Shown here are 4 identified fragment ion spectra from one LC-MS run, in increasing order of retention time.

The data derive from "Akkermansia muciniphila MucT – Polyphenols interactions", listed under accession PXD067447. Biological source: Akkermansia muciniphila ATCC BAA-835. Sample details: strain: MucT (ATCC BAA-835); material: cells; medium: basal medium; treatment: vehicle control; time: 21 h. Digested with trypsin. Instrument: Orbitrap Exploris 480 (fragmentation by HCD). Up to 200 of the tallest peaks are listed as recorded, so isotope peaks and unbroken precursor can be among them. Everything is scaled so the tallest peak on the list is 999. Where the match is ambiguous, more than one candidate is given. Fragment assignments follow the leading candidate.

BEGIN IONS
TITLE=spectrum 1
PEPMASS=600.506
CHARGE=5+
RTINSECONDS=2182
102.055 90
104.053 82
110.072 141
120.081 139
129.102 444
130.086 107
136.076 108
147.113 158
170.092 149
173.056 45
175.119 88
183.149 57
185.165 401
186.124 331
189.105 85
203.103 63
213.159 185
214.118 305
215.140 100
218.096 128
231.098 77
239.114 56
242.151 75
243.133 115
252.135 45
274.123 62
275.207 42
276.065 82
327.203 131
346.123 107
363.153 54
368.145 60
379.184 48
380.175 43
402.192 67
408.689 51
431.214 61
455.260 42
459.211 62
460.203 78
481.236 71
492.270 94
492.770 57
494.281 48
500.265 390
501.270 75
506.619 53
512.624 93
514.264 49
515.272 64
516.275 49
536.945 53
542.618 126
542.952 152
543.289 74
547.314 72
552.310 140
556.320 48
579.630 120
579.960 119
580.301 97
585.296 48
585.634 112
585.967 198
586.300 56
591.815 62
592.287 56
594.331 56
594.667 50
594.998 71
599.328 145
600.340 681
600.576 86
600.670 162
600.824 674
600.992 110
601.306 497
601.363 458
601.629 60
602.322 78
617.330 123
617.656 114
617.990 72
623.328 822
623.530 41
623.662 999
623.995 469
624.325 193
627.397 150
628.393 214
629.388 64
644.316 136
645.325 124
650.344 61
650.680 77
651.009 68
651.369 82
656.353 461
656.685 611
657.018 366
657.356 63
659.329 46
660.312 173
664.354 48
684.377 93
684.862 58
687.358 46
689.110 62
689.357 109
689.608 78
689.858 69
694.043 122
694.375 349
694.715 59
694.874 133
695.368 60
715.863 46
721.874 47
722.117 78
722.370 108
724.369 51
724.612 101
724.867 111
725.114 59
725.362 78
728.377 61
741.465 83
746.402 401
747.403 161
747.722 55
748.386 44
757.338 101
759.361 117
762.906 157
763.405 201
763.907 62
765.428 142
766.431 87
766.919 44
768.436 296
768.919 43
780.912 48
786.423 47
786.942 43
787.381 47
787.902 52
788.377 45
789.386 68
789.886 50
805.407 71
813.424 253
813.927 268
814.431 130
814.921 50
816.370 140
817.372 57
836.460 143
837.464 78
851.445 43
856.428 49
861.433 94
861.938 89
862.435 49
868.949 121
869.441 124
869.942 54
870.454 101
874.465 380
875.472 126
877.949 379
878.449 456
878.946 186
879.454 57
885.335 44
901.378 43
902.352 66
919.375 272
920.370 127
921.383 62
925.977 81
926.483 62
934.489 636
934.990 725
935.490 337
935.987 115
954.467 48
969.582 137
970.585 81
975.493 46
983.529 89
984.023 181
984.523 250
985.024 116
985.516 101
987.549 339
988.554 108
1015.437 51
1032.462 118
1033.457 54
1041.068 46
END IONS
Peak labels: 147.113 -> y1 +K; 275.207 -> y2 +K; 552.310 -> y4 +NY; 765.428 -> y6 +NV; 836.460 -> y7 +A; 983.529 -> y8 +F; 492.270 -> y8^2; 556.320 -> y9^2 +K; 694.375 -> y11^2 +FE; 762.906 -> y12^2 +H; 813.424 -> y13^2 +T; 542.618 -> y13^3; 877.949 -> y14^2 +E; 585.634 -> y14^3; 934.489 -> y15^2 +L; 623.328 -> y15^3; 984.023 -> y16^2 +V; 656.353 -> y16^3; 694.043 -> y17^3 +L; 728.377 -> y18^3 +C; 402.192 -> b3 +NMR; 515.272 -> b4 +L; 644.316 -> b5 +E; 380.175 -> b6^2 +D; 816.370 -> b7 +G; 408.689 -> b7^2; 919.375 -> b8 +C; 1032.462 -> b9 +L; 129.102 -> y1-H2O; 130.086 -> y1-NH3; 748.386 -> y6-NH3; 868.949 -> y14-H2O^2; 925.977 -> y15-NH3^2; 975.493 -> y16-NH3^2; 901.378 -> b8-H2O; 902.352 -> b8-NH3; 1015.437 -> b9-NH3; 218.096 -> a2; 788.377 -> a7; 274.123 -> internal GCL; 276.065 -> internal DGC; 514.264 -> internal RLED; 102.055 -> imm E; 104.053 -> imm M; 110.072 -> imm H; 120.081 -> imm F; 136.076 -> imm Y; 492.770 -> y8^2 M+1; 542.952 -> y13^3 M+1; 543.289 -> y13^3 M+2; 585.967 -> y14^3 M+1; 586.300 -> y14^3 M+2; 623.662 -> y15^3 M+1; 623.995 -> y15^3 M+2; 624.325 -> y15^3 M+3; 656.685 -> y16^3 M+1; 657.018 -> y16^3 M+2; 657.356 -> y16^3 M+3; 694.874 -> y11^2 M+1; 763.405 -> y12^2 M+1; 763.907 -> y12^2 M+2; 766.431 -> y6 M+1; 813.927 -> y13^2 M+1; 814.431 -> y13^2 M+2; 817.372 -> b7 M+1; 837.464 -> y7 M+1; 878.449 -> y14^2 M+1; 878.946 -> y14^2 M+2; 879.454 -> y14^2 M+3; 926.483 -> y15-NH3^2 M+1; 934.990 -> y15^2 M+1; 935.490 -> y15^2 M+2; 935.987 -> y15^2 M+3; 984.523 -> y16^2 M+1; 985.024 -> y16^2 M+2; 1033.457 -> b9 M+1
Possible sequences:
1. NMRLEDGCLVLETHFEKFANVNYKK | 0.99
Probably mixed in: NVLQFVPMPR/2 at m/z 600.83, with 175.119 -> y1; 214.118 -> b2; 327.203 -> b3; 455.260 -> b4; 500.265 -> y4; 746.402 -> y6; 874.465 -> y7; 987.549 -> y8

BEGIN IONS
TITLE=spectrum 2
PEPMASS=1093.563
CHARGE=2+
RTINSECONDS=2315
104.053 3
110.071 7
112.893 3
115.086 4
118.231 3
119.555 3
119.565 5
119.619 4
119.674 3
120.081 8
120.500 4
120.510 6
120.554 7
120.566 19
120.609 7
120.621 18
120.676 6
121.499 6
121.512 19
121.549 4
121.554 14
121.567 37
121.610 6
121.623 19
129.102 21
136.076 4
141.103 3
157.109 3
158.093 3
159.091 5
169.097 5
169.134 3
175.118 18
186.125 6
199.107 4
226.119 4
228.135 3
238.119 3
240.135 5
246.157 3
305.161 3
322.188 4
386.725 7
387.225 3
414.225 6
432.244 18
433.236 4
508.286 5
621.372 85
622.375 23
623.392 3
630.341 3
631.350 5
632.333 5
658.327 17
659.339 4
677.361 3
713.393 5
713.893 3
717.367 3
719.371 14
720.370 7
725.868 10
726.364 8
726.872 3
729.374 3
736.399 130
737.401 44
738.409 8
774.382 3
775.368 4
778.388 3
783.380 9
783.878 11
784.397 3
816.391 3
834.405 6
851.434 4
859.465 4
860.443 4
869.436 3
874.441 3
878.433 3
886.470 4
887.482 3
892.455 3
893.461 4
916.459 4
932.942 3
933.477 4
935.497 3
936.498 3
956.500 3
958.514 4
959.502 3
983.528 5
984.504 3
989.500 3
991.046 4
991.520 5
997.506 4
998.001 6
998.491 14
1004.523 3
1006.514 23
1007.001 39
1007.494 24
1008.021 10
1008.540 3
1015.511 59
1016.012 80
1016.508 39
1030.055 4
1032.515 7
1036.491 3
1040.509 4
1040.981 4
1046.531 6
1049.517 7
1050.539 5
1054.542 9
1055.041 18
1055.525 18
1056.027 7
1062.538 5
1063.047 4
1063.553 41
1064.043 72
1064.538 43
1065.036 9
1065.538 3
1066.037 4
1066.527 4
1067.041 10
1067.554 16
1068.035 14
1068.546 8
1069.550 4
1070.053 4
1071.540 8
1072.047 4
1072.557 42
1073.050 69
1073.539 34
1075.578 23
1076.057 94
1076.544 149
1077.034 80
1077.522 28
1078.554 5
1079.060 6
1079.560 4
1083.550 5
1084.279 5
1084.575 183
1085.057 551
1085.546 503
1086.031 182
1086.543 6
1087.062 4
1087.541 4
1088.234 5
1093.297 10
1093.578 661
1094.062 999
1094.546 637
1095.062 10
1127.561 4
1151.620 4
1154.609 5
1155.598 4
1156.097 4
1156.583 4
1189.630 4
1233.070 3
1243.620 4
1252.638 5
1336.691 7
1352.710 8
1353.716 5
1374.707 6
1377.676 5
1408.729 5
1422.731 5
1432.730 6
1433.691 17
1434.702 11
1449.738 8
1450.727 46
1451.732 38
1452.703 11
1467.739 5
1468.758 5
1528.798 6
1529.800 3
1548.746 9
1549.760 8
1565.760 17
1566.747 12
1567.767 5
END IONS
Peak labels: 175.118 -> y1 +R; 322.188 -> y2 +F; 508.286 -> y4 +SV; 621.372 -> y5 +I; 736.399 -> y6 +D; 851.434 -> y7 +D; 998.491 -> y8 +F; 1154.609 -> y9 +R; 1528.798 -> y12 +FLN; 432.244 -> b3 +QFR; 658.327 -> b5 +PE; 1032.515 -> b8 +FLN; 1450.727 -> b11 +RFD; 725.868 -> b11^2; 1565.760 -> b12 +D; 783.380 -> b12^2; 1006.514 -> b16^2; 157.109 -> y1-H2O; 158.093 -> y1-NH3; 305.161 -> y2-NH3; 719.371 -> y6-NH3; 834.405 -> y7-NH3; 869.436 -> y14-NH3^2; 414.225 -> b3-H2O; 1015.511 -> b8-NH3; 659.339 -> b10-H2O^2; 1432.730 -> b11-H2O; 1433.691 -> b11-NH3; 717.367 -> b11-NH3^2; 1548.746 -> b12-NH3; 774.382 -> b12-H2O^2; 874.441 -> b14-H2O^2; 997.506 -> b16-H2O^2; 630.341 -> a5; 1422.731 -> a11; 1084.575 -> prec-H2O^2; 1085.057 -> prec-NH3^2; 228.135 -> internal LN; 120.081 -> imm F; 622.375 -> y5 M+1; 720.370 -> y6-NH3 M+1; 726.364 -> b11^2 M+1; 726.872 -> b11^2 M+2; 737.401 -> y6 M+1; 738.409 -> y6 M+2; 783.878 -> b12^2 M+1; 998.001 -> b16-H2O^2 M+1; 1016.508 -> b8-NH3 M+1; 1434.702 -> b11-NH3 M+1; 1451.732 -> b11 M+1; 1529.800 -> y12 M+1; 1549.760 -> b12-NH3 M+1
Possible sequences:
1. QFRPEFLNRFDDISVFR | 0.90

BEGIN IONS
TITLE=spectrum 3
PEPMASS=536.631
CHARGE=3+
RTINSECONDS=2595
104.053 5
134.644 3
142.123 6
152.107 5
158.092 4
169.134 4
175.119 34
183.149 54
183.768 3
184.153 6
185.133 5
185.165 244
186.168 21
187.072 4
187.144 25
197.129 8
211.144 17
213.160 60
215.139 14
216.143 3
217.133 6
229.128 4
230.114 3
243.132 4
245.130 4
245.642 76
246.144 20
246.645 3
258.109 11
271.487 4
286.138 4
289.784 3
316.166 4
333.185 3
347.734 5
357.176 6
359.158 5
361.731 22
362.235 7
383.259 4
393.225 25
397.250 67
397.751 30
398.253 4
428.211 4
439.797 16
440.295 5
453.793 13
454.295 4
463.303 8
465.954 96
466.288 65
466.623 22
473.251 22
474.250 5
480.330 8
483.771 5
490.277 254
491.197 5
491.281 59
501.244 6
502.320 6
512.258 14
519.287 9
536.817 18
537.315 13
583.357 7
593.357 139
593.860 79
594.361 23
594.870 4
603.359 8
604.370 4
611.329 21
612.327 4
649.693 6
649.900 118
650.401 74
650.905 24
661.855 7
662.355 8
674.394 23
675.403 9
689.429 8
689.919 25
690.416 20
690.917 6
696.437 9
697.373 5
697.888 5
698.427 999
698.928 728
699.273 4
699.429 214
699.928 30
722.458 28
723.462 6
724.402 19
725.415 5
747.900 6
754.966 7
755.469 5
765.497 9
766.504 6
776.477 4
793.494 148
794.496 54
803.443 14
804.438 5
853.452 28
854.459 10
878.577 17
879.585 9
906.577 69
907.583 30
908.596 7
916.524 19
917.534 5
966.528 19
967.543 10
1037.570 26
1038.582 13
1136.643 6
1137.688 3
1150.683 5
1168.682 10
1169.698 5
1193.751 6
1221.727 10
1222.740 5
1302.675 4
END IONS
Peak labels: 175.119 -> y1 +R; 512.258 -> y4 +EHA; 611.329 -> y5 +V; 724.402 -> y6 +L; 853.452 -> y7 +E; 966.528 -> y8 +L; 483.771 -> y8^2; 1037.570 -> y9 +A; 519.287 -> y9^2; 1136.643 -> y10 +V; 661.855 -> y12^2 +GE; 697.373 -> y13^2 +A; 747.900 -> y14^2 +T; 215.139 -> b2 +LT; 158.092 -> y1-NH3; 229.128 -> y2-NH3; 197.129 -> b2-H2O; 187.144 -> a2; 804.438 -> prec^2; 216.143 -> b2 M+1; 612.327 -> y5 M+1; 662.355 -> y12^2 M+1; 854.459 -> y7 M+1; 1038.582 -> y9 M+1
Possible sequences:
1. LTAGEVALELVEHAR | 0.90
Probably mixed in: VIPILRLEAIPFAR/3 at m/z 536.67, with 213.160 -> b2; 393.225 -> y3; 490.277 -> y4; 603.359 -> y5; 674.394 -> y6; 803.443 -> y7; 916.524 -> y8

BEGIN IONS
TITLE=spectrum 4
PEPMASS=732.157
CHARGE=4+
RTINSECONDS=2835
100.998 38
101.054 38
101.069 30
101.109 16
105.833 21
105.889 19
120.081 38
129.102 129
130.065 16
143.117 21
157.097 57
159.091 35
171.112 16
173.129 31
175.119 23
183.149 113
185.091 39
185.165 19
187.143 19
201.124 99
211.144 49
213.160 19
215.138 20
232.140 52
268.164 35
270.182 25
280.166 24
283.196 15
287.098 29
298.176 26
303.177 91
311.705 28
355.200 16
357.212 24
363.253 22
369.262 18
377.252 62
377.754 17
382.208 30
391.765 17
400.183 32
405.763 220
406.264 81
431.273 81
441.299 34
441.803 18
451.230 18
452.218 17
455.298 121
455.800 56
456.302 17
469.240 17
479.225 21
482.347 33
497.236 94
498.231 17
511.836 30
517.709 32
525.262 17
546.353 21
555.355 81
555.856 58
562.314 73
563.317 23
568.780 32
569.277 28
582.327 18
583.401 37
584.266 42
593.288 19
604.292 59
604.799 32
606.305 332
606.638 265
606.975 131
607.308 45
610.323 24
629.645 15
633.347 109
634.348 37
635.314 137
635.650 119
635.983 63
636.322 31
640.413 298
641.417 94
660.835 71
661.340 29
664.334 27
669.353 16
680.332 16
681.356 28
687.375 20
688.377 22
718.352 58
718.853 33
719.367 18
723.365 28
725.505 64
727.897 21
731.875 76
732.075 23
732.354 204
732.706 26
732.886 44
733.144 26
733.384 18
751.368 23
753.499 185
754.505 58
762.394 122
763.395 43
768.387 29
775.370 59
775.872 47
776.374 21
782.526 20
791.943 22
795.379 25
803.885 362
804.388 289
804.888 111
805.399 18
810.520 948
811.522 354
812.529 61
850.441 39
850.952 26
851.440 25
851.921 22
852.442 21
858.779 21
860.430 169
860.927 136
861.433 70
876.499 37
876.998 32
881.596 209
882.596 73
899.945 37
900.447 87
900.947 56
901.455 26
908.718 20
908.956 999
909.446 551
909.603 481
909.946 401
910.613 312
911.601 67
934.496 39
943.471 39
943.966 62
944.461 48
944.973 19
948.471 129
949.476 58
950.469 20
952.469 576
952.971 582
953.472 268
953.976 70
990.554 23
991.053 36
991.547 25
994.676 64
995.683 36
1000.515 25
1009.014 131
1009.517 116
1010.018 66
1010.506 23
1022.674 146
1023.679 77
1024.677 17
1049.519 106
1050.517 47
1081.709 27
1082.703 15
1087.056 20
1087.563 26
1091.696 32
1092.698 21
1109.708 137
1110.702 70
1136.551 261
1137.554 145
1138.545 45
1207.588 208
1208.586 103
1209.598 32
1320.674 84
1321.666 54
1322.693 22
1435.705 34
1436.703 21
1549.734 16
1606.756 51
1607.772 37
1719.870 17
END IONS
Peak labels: 175.119 -> y1 +R; 232.140 -> y2 +G; 303.177 -> y3 +A; 431.273 -> y4 +K; 562.314 -> y5 +M; 633.347 -> y6 +A; 762.394 -> y7 +E; 948.471 -> y8 +W; 1049.519 -> y9 +T; 525.262 -> y9^2; 1136.551 -> y10 +S; 568.780 -> y10^2; 1207.588 -> y11 +A; 604.292 -> y11^2; 1320.674 -> y12 +L; 660.835 -> y12^2; 1435.705 -> y13 +D; 718.352 -> y13^2; 1549.734 -> y14 +N; 775.370 -> y14^2; 1606.756 -> y15 +G; 803.885 -> y15^2; 860.430 -> y16^2 +L; 908.956 -> y17^2 +P; 606.305 -> y17^3; 952.469 -> y18^2 +S; 635.314 -> y18^3; 1009.014 -> y19^2 +I; 1087.056 -> y21^2 +GV; 369.262 -> b3 +RIV; 482.347 -> b4 +I; 640.413 -> b6 +TG; 753.499 -> b7 +I; 377.252 -> b7^2; 810.520 -> b8 +G; 405.763 -> b8^2; 455.298 -> b9^2 +V; 1022.674 -> b10 +I; 511.836 -> b10^2; 1109.708 -> b11 +S; 555.355 -> b11^2; 795.379 -> y15-NH3^2; 851.921 -> y16-NH3^2; 899.945 -> y17-H2O^2; 900.447 -> y17-NH3^2; 943.471 -> y18-H2O^2; 943.966 -> y18-NH3^2; 283.196 -> b5-H2O^2; 311.705 -> b6-H2O^2; 1091.696 -> b11-H2O; 546.353 -> b11-H2O^2; 725.505 -> a7; 782.526 -> a8; 994.676 -> a10; 1081.709 -> a11; 727.897 -> prec-NH3^4; 129.102 -> internal GV-CO; 143.117 -> internal GI-CO; 157.097 -> internal GV; 171.112 -> internal GI; 173.129 -> internal IS-CO; 183.149 -> internal PL-CO; 185.091 -> internal SP; 185.165 -> internal IV-CO; 187.143 -> internal IT-CO; 201.124 -> internal IS; 211.144 -> internal PL; 213.160 -> internal IV; 215.138 -> internal IT; 268.164 -> internal PLG; 270.182 -> internal IGV; 280.166 -> internal ISP-H2O; 287.098 -> internal GND; 298.176 -> internal ISP; 355.200 -> internal SPLG; 357.212 -> internal GVIS; 382.208 -> internal PLGN; 400.183 -> internal LGND; 497.236 -> internal PLGND; 610.323 -> internal PLGNDL; 101.109 -> imm K; 159.091 -> imm W; 377.754 -> b7^2 M+1; 406.264 -> b8^2 M+1; 455.800 -> b9^2 M+1; 456.302 -> b9^2 M+2; 555.856 -> b11^2 M+1; 563.317 -> y5 M+1; 569.277 -> y10^2 M+1; 604.799 -> y11^2 M+1; 606.638 -> y17^3 M+1; 606.975 -> y17^3 M+2; 607.308 -> y17^3 M+3; 634.348 -> y6 M+1; 635.650 -> y18^3 M+1; 635.983 -> y18^3 M+2; 636.322 -> y18^3 M+3; 641.417 -> b6 M+1; 661.340 -> y12^2 M+1; 718.853 -> y13^2 M+1; 754.505 -> b7 M+1; 763.395 -> y7 M+1; 775.872 -> y14^2 M+1; 776.374 -> y14^2 M+2; 804.388 -> y15^2 M+1; 804.888 -> y15^2 M+2; 811.522 -> b8 M+1; 812.529 -> b8 M+2; 860.927 -> y16^2 M+1; 861.433 -> y16^2 M+2; 900.947 -> y17-NH3^2 M+1; 901.455 -> y17-NH3^2 M+2; 944.461 -> y18-NH3^2 M+1; 949.476 -> y8 M+1; 952.971 -> y18^2 M+1; 953.472 -> y18^2 M+2; 953.976 -> y18^2 M+3; 995.683 -> a10 M+1; 1009.517 -> y19^2 M+1; 1010.018 -> y19^2 M+2; 1023.679 -> b10 M+1; 1024.677 -> b10 M+2; 1050.517 -> y9 M+1; 1087.563 -> y21^2 M+1; 1092.698 -> b11-H2O M+1; 1137.554 -> y10 M+1; 1208.586 -> y11 M+1; 1209.598 -> y11 M+2; 1436.703 -> y13 M+1; 1607.772 -> y15 M+1
Possible sequences:
1. RIVITGIGVISPLGNDLASTWEAMKAGR | 0.99